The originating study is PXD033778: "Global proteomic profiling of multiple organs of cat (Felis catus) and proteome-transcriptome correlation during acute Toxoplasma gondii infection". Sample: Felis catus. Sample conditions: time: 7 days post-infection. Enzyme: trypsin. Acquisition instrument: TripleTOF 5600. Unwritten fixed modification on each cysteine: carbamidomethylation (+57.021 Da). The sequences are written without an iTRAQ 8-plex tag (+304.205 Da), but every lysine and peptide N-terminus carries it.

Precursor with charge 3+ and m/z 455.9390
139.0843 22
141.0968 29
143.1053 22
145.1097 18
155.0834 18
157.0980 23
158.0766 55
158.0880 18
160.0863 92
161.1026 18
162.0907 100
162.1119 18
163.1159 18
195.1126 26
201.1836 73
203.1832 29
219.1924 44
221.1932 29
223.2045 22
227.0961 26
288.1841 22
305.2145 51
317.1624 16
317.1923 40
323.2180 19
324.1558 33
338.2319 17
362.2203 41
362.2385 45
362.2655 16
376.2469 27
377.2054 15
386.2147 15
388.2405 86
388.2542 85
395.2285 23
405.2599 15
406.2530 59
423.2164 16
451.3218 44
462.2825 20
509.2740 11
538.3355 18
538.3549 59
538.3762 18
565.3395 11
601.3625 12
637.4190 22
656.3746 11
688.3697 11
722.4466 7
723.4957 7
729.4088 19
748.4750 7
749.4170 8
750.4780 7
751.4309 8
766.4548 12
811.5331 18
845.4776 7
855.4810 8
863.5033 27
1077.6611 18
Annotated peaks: 451.3218 (y1); 538.3549 (y2); 637.4190 (y3); 766.4548 (y4); 863.5033 (y5); 406.2530 (b1); 729.4088 (b4); 305.2145 (cleaved tag)
Candidate: TPPEVSK
ID confidence: 90%
PTMs: only the fixed ones
Molecular formula: C47[13C]14H104N14[15N]2O18
Calculated mass: 1364.8125 Da
Error: -12.7 ppm
Bond coverage: 6 of 6
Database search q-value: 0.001
Residues the ladder does not order: none